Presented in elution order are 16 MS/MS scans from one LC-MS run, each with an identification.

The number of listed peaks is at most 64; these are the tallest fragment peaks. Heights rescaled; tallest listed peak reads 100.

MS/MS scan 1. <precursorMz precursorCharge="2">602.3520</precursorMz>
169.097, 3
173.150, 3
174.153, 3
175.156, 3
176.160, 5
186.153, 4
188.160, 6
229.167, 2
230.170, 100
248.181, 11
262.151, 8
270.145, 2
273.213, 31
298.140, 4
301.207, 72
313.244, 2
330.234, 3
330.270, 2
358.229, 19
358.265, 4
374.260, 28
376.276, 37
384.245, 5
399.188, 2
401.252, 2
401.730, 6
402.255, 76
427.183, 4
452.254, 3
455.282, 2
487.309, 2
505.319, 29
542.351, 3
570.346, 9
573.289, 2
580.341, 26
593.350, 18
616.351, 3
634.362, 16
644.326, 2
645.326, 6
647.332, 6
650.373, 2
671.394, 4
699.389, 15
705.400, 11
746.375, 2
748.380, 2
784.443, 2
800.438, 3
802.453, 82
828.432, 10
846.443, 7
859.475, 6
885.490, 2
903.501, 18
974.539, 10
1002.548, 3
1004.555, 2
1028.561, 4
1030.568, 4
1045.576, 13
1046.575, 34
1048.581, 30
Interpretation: [TMT6plex]-ATPAEEK[TMT6plex] (confidence 0.99)
Mass error: -1.5 ppm
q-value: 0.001
Order taken from the database: none
Fragment annotation:
  169.097 int. PA
  230.170 tag ion
  270.145 int. TPA
  273.213 a1
  298.140 int. PAE
  301.207 b1
  358.265 y1-H2O
  374.260 a2
  376.276 y1
  384.245 b2-H2O
  399.188 int. TPAE
  401.730 y5^2
  402.255 b2
  427.183 int. PAEE
  452.254 y6^2
  487.309 y2-H2O
  505.319 y2
  542.351 a4
  570.346 b4
  593.350 precursor-H2O^2
  616.351 y3-H2O
  634.362 y3
  671.394 a5
  699.389 b5
  705.400 y4
  784.443 y5-H2O
  800.438 a6
  802.453 y5
  828.432 b6
  885.490 y6-H2O
  903.501 y6

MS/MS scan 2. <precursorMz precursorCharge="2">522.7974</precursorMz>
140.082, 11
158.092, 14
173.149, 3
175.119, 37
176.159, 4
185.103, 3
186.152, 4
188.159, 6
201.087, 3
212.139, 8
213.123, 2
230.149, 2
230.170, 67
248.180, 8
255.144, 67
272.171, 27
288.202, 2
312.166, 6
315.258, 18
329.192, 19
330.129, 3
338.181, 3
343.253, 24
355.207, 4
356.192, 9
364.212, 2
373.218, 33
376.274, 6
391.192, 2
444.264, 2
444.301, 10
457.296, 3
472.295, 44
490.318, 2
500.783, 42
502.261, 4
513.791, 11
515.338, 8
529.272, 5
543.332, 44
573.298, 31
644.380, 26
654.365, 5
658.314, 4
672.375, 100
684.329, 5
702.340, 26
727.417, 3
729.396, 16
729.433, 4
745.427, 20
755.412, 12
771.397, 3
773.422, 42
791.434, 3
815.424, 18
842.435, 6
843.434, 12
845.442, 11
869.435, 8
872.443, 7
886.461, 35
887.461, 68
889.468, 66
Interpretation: [TMT6plex]-LEAETPR (confidence 0.99)
Mass error: -1.1 ppm
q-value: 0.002
Order taken from the database: none
Fragment annotation:
  158.092 y1-NH3
  175.119 y1
  201.087 int. EA
  230.170 tag ion
  255.144 y2-NH3
  272.171 y2
  315.258 a1
  330.129 int. EAE
  343.253 b1
  355.207 y3-H2O
  356.192 y3-NH3
  373.218 y3
  444.301 a2
  472.295 b2
  502.261 y4
  513.791 precursor-H2O^2
  515.338 a3
  543.332 b3
  573.298 y5
  644.380 a4
  654.365 b4-H2O
  672.375 b4
  684.329 y6-H2O
  702.340 y6
  745.427 a5
  755.412 b5-H2O
  773.422 b5

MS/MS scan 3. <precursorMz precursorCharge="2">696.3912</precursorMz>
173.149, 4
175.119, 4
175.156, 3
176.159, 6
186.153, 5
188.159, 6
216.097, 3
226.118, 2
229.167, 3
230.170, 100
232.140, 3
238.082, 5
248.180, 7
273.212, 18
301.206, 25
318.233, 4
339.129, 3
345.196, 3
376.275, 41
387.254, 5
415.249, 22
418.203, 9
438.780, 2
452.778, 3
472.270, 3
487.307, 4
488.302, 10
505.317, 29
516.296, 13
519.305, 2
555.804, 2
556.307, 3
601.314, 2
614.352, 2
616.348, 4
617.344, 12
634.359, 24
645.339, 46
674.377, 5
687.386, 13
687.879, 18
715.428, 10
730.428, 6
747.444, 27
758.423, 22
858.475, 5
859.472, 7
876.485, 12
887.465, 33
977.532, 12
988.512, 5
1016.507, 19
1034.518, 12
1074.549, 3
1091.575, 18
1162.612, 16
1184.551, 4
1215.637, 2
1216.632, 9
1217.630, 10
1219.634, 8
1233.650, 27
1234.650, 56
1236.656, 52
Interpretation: [TMT6plex]-ANTELEEK[TMT6plex] (confidence 0.99)
Mass error: -2.2 ppm
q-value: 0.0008
Order taken from the database: none
Fragment annotation:
  216.097 int. NT
  230.170 tag ion
  273.212 a1
  301.206 b1
  376.275 y1
  387.254 a2
  415.249 b2
  487.307 y2-H2O
  488.302 a3
  505.317 y2
  516.296 b3
  616.348 y3-H2O
  617.344 a4
  634.359 y3
  645.339 b4
  687.386 precursor-H2O^2
  687.879 precursor-NH3^2
  730.428 a5
  747.444 y4
  758.423 b5
  858.475 y5-H2O
  859.472 a6
  876.485 y5
  887.465 b6
  977.532 y6
  988.512 a7
  1016.507 b7
  1074.549 y7-NH3
  1091.575 y7

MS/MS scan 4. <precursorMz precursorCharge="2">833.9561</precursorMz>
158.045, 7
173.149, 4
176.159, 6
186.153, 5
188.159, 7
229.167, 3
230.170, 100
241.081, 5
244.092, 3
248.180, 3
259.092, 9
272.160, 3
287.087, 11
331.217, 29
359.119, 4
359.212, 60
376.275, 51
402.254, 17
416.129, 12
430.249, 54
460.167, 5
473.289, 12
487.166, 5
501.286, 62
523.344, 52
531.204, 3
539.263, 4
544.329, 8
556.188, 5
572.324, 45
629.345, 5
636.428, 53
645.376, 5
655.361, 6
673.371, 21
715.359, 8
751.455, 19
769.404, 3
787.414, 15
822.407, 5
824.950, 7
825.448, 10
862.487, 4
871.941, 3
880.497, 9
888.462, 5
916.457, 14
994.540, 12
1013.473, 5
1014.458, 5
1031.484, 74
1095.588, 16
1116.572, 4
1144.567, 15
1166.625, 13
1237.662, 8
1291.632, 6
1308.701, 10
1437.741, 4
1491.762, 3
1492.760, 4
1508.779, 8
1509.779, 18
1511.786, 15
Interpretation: [TMT6plex]-EAAATNEDIFK[TMT6plex] (confidence 0.99)
Mass error: -0.2 ppm
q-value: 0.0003
Order taken from the database: none
Fragment annotation:
  230.170 tag ion
  244.092 int. NE
  331.217 a1
  359.119 int. NED
  359.212 b1
  376.275 y1
  402.254 a2
  430.249 b2
  460.167 int. TNED
  473.289 a3
  501.286 b3
  523.344 y2
  544.329 a4
  572.324 b4
  636.428 y3
  645.376 a5
  655.361 b5-H2O
  673.371 b5
  751.455 y4
  769.404 b6-H2O
  787.414 b6
  824.950 precursor-H2O^2
  825.448 precursor-NH3^2
  862.487 y5-H2O
  880.497 y5
  888.462 a7
  916.457 b7
  994.540 y6
  1013.473 b8-H2O
  1014.458 b8-NH3
  1031.484 b8
  1095.588 y7
  1116.572 a9
  1144.567 b9
  1166.625 y8
  1237.662 y9
  1291.632 b10
  1308.701 y10

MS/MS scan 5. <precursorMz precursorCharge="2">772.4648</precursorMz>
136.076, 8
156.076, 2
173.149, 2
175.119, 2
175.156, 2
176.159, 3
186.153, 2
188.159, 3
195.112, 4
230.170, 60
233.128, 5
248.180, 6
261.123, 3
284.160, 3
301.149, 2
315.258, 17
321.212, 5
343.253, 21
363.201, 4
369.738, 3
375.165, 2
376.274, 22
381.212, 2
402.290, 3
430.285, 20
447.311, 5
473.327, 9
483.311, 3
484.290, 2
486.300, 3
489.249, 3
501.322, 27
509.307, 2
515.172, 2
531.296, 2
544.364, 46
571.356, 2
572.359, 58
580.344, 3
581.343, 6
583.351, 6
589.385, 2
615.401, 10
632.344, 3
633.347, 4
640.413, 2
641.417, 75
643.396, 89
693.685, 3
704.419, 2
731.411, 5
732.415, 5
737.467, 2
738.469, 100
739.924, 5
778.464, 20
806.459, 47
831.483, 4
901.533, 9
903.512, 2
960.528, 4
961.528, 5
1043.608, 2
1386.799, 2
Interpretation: [TMT6plex]-LSAAAYPPPAK[TMT6plex] (confidence 0.99)
Mass error: -1.6 ppm
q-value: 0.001
Order taken from the database: none
Fragment annotation:
  136.076 immonium Y
  195.112 int. PP
  230.170 tag ion
  233.128 int. YP-CO
  261.123 int. YP
  301.149 int. SAAA
  315.258 a1
  343.253 b1
  363.201 int. PPPA
  369.738 y5^2
  376.274 y1
  402.290 a2
  430.285 b2
  447.311 y2
  473.327 a3
  483.311 b3-H2O
  501.322 b3
  544.364 y3
  572.359 b4
  615.401 a5
  641.417 y4
  643.396 b5
  738.469 y5
  778.464 a6
  806.459 b6
  901.533 y6
  903.512 b7
  1043.608 y8

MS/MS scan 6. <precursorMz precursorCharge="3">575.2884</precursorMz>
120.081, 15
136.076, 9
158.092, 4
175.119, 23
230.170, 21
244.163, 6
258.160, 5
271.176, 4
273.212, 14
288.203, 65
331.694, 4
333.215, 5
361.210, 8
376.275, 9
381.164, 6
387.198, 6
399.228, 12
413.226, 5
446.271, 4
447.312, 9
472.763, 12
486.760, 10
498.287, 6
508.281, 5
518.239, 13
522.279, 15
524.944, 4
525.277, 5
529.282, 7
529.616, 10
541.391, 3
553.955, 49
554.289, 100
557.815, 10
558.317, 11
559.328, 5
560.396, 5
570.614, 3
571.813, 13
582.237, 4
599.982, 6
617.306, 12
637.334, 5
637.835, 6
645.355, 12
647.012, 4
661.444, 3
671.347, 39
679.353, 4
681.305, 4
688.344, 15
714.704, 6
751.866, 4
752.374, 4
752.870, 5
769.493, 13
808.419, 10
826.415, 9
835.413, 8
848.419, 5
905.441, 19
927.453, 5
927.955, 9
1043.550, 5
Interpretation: [TMT6plex]-REFYFAVMM[Oxidation]ER (confidence 0.85); else [TMT6plex]-REFYFAVM[Oxidation]MER (confidence 0.10)
Mass error: +0.5 ppm
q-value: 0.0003
Order taken from the database: R1-E2, M9-E10
Fragment annotation for the first candidate:
  120.081 immonium F
  136.076 immonium Y
  158.092 y1-NH3
  175.119 y1
  230.170 tag ion
  258.160 b2^2
  331.694 b3^2
  387.198 y3-CH4SO
  413.226 b4^2
  486.760 b5^2
  498.287 b2-NH3
  518.239 y4-CH4SO
  522.279 b6^2
  553.955 precursor-CH4SO^3
  571.813 b7^2
  582.237 y4
  617.306 y5-CH4SO
  637.334 b8^2
  637.835 b8^2+i
  645.355 b3-NH3
  681.305 y5
  688.344 y6-CH4SO
  808.419 b4-NH3
  835.413 y7-CH4SO
  1043.550 b6

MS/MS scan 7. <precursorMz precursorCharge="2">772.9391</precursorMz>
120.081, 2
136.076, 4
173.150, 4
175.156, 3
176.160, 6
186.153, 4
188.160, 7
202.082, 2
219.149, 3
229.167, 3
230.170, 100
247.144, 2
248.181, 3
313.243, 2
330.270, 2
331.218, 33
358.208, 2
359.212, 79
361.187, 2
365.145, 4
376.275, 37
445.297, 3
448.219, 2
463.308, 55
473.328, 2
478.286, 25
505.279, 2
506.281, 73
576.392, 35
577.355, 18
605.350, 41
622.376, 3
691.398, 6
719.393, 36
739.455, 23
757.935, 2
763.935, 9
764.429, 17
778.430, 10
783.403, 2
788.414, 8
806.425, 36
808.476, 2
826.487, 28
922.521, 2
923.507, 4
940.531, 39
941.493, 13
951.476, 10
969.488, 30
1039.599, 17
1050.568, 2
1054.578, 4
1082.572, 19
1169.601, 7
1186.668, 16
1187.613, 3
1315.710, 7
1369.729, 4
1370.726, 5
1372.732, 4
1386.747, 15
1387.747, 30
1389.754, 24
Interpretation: [TMT6plex]-EFVNSYLSK[TMT6plex] (confidence 0.99)
Mass error: -1.0 ppm
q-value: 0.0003
Order taken from the database: none
Fragment annotation:
  120.081 immonium F
  136.076 immonium Y
  202.082 int. NS
  219.149 int. FV-CO
  230.170 tag ion
  247.144 int. FV
  331.218 a1
  359.212 b1
  361.187 int. FVN
  365.145 int. NSY
  376.275 y1
  445.297 y2-H2O
  448.219 int. FVNS
  463.308 y2
  478.286 a2
  506.281 b2
  576.392 y3
  577.355 a3
  605.350 b3
  691.398 a4
  719.393 b4
  739.455 y4
  763.935 precursor-H2O^2
  764.429 precursor-NH3^2
  778.430 a5
  788.414 b5-H2O
  806.425 b5
  808.476 y5-H2O
  826.487 y5
  922.521 y6-H2O
  923.507 y6-NH3
  940.531 y6
  941.493 a6
  951.476 b6-H2O
  969.488 b6
  1039.599 y7
  1054.578 a7
  1082.572 b7
  1169.601 b8
  1186.668 y8

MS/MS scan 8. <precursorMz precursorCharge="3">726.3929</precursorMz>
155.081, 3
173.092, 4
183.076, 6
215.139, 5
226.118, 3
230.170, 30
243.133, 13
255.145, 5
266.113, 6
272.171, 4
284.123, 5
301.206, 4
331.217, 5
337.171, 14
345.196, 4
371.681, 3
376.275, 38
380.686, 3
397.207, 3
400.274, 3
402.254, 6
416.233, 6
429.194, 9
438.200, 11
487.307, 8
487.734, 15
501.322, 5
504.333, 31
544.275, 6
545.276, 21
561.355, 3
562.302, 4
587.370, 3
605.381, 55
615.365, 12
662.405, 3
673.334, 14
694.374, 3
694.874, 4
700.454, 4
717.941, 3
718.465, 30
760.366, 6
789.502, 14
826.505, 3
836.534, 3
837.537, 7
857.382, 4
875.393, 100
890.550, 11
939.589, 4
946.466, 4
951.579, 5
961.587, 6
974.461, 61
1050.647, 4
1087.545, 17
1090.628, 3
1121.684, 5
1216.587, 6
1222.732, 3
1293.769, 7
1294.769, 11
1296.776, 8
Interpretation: [TMT6plex]-DAEQSDVLEATALTQK[TMT6plex] (confidence 0.99)
Mass error: -2.8 ppm
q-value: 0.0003
Order taken from the database: none
Fragment annotation:
  155.081 int. AT-H2O
  173.092 int. AT
  215.139 int. LT
  230.170 tag ion
  243.133 int. LE
  345.196 b1
  376.275 y1
  416.233 b2
  487.307 y2-NH3
  504.333 y2
  545.276 b3
  587.370 y3-H2O
  605.381 y3
  673.334 b4
  700.454 y4-H2O
  718.465 y4
  760.366 b5
  789.502 y5
  857.382 b6-H2O
  875.393 b6
  890.550 y6
  946.466 a7
  961.587 y7
  974.461 b7
  1087.545 b8
  1090.628 y8
  1216.587 b9

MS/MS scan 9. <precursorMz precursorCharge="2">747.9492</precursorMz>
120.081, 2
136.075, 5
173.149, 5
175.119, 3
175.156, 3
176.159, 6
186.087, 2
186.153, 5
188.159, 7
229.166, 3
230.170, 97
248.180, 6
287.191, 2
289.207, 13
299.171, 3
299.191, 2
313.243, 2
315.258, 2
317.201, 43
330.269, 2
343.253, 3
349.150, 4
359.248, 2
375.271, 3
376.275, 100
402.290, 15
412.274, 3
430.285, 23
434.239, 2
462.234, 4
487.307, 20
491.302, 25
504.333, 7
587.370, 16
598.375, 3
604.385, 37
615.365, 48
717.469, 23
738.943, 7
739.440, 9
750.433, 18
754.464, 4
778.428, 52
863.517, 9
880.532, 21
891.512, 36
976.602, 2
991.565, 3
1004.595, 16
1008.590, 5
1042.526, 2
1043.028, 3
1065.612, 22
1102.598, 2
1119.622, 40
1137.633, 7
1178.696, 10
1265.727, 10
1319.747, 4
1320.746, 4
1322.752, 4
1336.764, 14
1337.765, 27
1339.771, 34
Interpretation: [TMT6plex]-SLGQYILDK[TMT6plex] (confidence 0.99)
Mass error: -1.4 ppm
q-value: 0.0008
Order taken from the database: none
Fragment annotation:
  136.075 immonium Y
  186.087 int. GQ
  230.170 tag ion
  289.207 a1
  299.171 int. LGQ
  317.201 b1
  349.150 int. GQY
  359.248 y1-NH3
  376.275 y1
  402.290 a2
  412.274 b2-H2O
  430.285 b2
  462.234 int. LGQY
  487.307 b3
  491.302 y2
  587.370 a4
  604.385 y3
  615.365 b4
  717.469 y4
  738.943 precursor-H2O^2
  739.440 precursor-NH3^2
  750.433 a5
  778.428 b5
  863.517 a6
  880.532 y5
  891.512 b6
  976.602 a7
  991.565 y6-NH3
  1004.595 b7
  1008.590 y6
  1065.612 y7
  1102.598 b8-NH3
  1119.622 b8
  1178.696 y8

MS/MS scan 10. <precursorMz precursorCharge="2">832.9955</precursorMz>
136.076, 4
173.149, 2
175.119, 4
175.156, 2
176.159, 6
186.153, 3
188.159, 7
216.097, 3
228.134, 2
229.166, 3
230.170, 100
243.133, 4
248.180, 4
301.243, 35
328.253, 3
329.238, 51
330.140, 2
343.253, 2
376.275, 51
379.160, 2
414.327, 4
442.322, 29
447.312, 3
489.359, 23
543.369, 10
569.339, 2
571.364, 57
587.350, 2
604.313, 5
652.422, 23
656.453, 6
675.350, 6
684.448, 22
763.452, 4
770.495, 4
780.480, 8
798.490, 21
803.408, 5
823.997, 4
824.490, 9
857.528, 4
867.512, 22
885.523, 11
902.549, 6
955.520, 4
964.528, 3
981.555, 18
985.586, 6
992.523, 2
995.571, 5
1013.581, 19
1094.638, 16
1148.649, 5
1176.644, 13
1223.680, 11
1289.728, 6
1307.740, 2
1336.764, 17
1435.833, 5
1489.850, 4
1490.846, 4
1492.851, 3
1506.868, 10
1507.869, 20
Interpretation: [TMT6plex]-VLELNSQYLK[TMT6plex] (confidence 0.90)
Mass error: -9.0 ppm
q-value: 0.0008
Order taken from the database: none
Fragment annotation:
  136.076 immonium Y
  216.097 int. SQ
  228.134 int. LN
  230.170 tag ion
  243.133 int. LE
  301.243 a1
  329.238 b1
  330.140 int. NSQ
  376.275 y1
  379.160 int. SQY
  414.327 a2
  442.322 b2
  489.359 y2
  543.369 a3
  571.364 b3
  652.422 y3
  656.453 a4
  684.448 b4
  763.452 y4-NH3
  770.495 a5
  780.480 y4
  798.490 b5
  823.997 precursor-H2O^2
  824.490 precursor-NH3^2
  857.528 a6
  867.512 y5
  885.523 b6
  964.528 y6-NH3
  981.555 y6
  985.586 a7
  995.571 b7-H2O
  1013.581 b7
  1094.638 y7
  1148.649 a8
  1176.644 b8
  1223.680 y8
  1289.728 b9
  1336.764 y9

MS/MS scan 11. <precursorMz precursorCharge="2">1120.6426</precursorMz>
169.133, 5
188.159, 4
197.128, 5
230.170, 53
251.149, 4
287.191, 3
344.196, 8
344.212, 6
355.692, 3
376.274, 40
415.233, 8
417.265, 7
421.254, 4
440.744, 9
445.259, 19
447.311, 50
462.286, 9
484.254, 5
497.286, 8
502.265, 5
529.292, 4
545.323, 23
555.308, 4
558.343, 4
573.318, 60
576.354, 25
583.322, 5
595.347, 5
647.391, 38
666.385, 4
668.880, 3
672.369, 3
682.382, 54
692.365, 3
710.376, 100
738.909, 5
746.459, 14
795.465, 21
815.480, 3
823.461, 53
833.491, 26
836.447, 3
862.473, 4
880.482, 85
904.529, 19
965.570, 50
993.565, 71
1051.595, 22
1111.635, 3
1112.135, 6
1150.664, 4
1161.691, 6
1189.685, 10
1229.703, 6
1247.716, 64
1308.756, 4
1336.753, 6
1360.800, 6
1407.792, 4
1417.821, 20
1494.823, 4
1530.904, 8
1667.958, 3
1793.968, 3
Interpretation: [TMT6plex]-GGTQHLGLPVFASVAEAK[TMT6plex] (confidence 0.99)
Mass error: -1.1 ppm
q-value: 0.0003
Order taken from the database: none
Fragment annotation:
  169.133 int. PV-CO
  197.128 int. PV
  230.170 tag ion
  251.149 int. HL
  287.191 b1
  344.196 int. PVF
  344.212 b2
  376.274 y1
  415.233 int. PVFA
  417.265 a3
  421.254 int. HLGL
  445.259 b3
  447.311 y2
  502.265 int. PVFAS
  545.323 a4
  555.308 b4-H2O
  558.343 y3-H2O
  573.318 b4
  576.354 y3
  595.347 b10^2
  647.391 y4
  668.880 b11^2
  682.382 a5
  692.365 b5-H2O
  710.376 b5
  738.909 b13-H2O^2
  746.459 y5
  795.465 a6
  815.480 y6-H2O
  823.461 b6
  833.491 y6
  862.473 b7-H2O
  880.482 b7
  904.529 y7
  965.570 a8
  993.565 b8
  1051.595 y8
  1111.635 precursor-H2O^2
  1112.135 precursor-NH3^2
  1150.664 y9
  1161.691 a10
  1189.685 b10
  1229.703 y10-H2O
  1247.716 y10
  1308.756 a11
  1336.753 b11
  1360.800 y11
  1407.792 b12
  1417.821 y12
  1494.823 b13
  1530.904 y13
  1667.958 y14
  1793.968 b16

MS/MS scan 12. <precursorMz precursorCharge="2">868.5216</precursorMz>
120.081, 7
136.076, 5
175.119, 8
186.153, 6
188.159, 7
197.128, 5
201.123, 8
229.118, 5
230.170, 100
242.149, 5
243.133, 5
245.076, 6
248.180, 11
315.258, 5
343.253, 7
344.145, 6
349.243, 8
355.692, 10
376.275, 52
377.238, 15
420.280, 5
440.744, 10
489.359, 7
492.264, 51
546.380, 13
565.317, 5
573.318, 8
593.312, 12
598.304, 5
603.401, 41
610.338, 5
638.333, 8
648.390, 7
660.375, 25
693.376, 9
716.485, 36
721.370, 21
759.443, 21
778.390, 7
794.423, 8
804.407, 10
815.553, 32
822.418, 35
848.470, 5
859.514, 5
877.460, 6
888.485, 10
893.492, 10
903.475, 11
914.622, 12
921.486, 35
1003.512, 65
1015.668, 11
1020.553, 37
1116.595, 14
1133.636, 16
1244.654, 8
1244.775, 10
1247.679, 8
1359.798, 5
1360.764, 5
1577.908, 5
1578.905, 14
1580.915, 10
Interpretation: [TMT6plex]-FDTQTVVLGGIK[TMT6plex] (confidence 0.99)
Mass error: +0.0 ppm
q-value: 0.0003
Order taken from the database: none
Fragment annotation:
  120.081 immonium F
  201.123 int. TV
  230.170 tag ion
  349.243 a1
  376.275 y1
  377.238 b1
  489.359 y2
  492.264 b2
  546.380 y3
  565.317 a3
  593.312 b3
  603.401 y4
  693.376 a4
  716.485 y5
  721.370 b4
  794.423 a5
  804.407 b5-H2O
  815.553 y6
  822.418 b5
  859.514 precursor-H2O^2
  893.492 a6
  903.475 b6-H2O
  914.622 y7
  921.486 b6
  1015.668 y8
  1020.553 b7
  1133.636 b8
  1244.775 y10
  1247.679 b10
  1359.798 y11
  1360.764 b11

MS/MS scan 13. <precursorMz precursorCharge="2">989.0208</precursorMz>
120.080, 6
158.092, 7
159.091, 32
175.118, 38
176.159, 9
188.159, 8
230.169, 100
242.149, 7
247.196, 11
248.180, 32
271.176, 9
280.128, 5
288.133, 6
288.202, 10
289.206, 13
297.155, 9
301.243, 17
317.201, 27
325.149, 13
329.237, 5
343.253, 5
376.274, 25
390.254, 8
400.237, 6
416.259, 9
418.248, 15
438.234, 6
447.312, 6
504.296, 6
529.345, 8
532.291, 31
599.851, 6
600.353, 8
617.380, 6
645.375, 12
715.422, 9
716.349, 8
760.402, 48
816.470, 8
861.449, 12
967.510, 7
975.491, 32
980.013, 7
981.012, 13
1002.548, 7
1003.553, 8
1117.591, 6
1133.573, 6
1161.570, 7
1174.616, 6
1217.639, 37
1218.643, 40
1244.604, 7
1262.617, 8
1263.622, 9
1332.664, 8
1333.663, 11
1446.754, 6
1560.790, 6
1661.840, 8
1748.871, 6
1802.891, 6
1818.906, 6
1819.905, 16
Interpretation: [TMT6plex]-STNLDTNWTWLQLR (confidence 0.99)
Mass error: -2.4 ppm
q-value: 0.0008
Order taken from the database: none
Fragment annotation:
  158.092 y1-NH3
  159.091 immonium W
  175.118 y1
  230.169 tag ion
  242.149 int. LQ
  271.176 y2-NH3
  288.133 int. WT
  288.202 y2
  289.206 a1
  317.201 b1
  390.254 a2
  400.237 b2-H2O
  416.259 y3
  418.248 b2
  504.296 a3
  529.345 y4
  532.291 b3
  617.380 a4
  645.375 b4
  715.422 y5
  760.402 b5
  816.470 y6
  861.449 b6
  975.491 b7
  980.013 precursor-H2O^2
  1002.548 y7
  1003.553 y7+i
  1133.573 a8
  1161.570 b8
  1217.639 y9
  1218.643 y9+i
  1244.604 b9-H2O
  1262.617 b9
  1263.622 b9+i
  1332.664 y10
  1333.663 y10+i

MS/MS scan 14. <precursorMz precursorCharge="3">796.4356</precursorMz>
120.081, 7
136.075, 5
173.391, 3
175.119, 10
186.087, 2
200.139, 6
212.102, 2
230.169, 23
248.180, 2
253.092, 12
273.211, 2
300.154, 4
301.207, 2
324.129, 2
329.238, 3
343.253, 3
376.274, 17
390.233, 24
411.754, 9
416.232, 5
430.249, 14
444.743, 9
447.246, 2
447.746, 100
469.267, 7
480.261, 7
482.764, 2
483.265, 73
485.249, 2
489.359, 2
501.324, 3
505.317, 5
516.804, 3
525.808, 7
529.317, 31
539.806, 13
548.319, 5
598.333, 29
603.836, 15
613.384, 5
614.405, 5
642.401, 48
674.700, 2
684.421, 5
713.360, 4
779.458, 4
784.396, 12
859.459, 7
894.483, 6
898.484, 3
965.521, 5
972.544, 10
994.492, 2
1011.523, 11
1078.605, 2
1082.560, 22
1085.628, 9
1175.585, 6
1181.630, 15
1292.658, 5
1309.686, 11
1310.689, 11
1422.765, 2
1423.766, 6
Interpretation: [TMT6plex]-AEVIHDAIQVANIADLYFR (confidence 0.99)
Mass error: +0.1 ppm
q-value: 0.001
Order taken from the database: N12-I13, Y17-F18
Fragment annotation:
  120.081 immonium F
  136.075 immonium Y
  175.119 y1
  186.087 int. AN
  230.169 tag ion
  253.092 int. HD
  273.211 a1
  300.154 int. DAI
  301.207 b1
  324.129 int. HDA
  390.233 b5^2
  430.249 b2
  447.746 b6^2
  483.265 b7^2
  485.249 y3
  501.324 a3
  529.317 b3
  539.806 b8^2
  598.333 y4
  603.836 b9^2
  614.405 a4
  642.401 b4
  713.360 y5
  779.458 b5
  784.396 y6
  894.483 b6
  965.521 b7
  994.492 y8-NH3
  1011.523 y8
  1078.605 b8
  1082.560 y9
  1181.630 y10
  1292.658 y11-NH3
  1309.686 y11
  1310.689 y11+i
  1422.765 y12

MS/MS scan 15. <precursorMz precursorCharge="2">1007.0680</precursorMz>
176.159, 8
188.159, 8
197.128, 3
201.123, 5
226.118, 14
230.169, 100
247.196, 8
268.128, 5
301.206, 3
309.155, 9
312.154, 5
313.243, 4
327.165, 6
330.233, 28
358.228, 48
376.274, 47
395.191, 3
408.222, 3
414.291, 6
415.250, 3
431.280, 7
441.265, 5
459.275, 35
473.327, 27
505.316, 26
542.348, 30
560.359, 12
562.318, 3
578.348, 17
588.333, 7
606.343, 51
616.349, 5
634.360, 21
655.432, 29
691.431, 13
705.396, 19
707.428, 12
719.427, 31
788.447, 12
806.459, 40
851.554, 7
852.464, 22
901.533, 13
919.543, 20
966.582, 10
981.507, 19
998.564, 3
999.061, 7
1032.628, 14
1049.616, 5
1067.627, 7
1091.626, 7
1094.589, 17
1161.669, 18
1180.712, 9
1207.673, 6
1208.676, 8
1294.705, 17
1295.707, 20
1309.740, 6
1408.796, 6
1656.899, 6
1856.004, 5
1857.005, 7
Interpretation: [TMT6plex]-QTFISLLEFAEEK[TMT6plex] (confidence 0.99)
Mass error: -1.1 ppm
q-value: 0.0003
Order taken from the database: none
Fragment annotation:
  201.123 int. IS
  230.169 tag ion
  330.233 a1
  358.228 b1
  376.274 y1
  431.280 a2
  441.265 b2-H2O
  459.275 b2
  505.316 y2
  578.348 a3
  588.333 b3-H2O
  606.343 b3
  616.349 y3-H2O
  634.360 y3
  691.431 a4
  705.396 y4
  719.427 b4
  788.447 b5-H2O
  806.459 b5
  852.464 y5
  901.533 b6-H2O
  919.543 b6
  981.507 y6
  1032.628 b7
  1094.589 y7
  1161.669 b8
  1207.673 y8
  1208.676 y8+i
  1294.705 y9
  1295.707 y9+i

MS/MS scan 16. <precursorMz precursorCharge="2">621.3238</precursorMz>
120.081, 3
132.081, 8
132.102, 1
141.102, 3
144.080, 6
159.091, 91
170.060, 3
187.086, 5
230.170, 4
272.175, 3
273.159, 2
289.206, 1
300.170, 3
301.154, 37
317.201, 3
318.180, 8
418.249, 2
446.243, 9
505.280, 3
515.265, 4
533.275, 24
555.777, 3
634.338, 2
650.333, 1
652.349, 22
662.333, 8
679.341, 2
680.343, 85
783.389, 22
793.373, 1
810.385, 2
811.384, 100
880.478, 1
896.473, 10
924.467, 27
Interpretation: [TMT6plex]-SESFMLWL (confidence 0.99)
Mass error: -2.8 ppm
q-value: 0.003
Order taken from the database: none
Fragment annotation:
  120.081 immonium F
  132.102 y1
  159.091 immonium W
  230.170 tag ion
  289.206 a1
  300.170 y2-H2O
  317.201 b1
  318.180 y2
  418.249 a2
  446.243 b2
  505.280 a3
  515.265 b3-H2O
  533.275 b3
  652.349 a4
  662.333 b4-H2O
  680.343 b4
  783.389 a5
  793.373 b5-H2O
  811.384 b5
  896.473 a6
  924.467 b6

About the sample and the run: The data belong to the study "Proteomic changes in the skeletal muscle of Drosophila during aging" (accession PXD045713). Species of origin: Drosophila melanogaster. The study asks how the skeletal muscle proteome of Drosophila changes with age, as part of work on the ubiquitin-conjugating enzyme UBE2D/eff in proteostasis. Thoraces from young (1-week) and old (8-week) male w1118 flies (5 biological replicates each) were TMT-labelled, pooled and fractionated, so every run holds all samples. Recorded for this sample: run type: fraction series; strain: w1118; material: thorax (skeletal muscle), male; mixed conditions: age 1 week and 8 weeks; fraction: 3. Proteins were digested with trypsin. How were the spectra acquired? On Orbitrap Fusion, using HCD.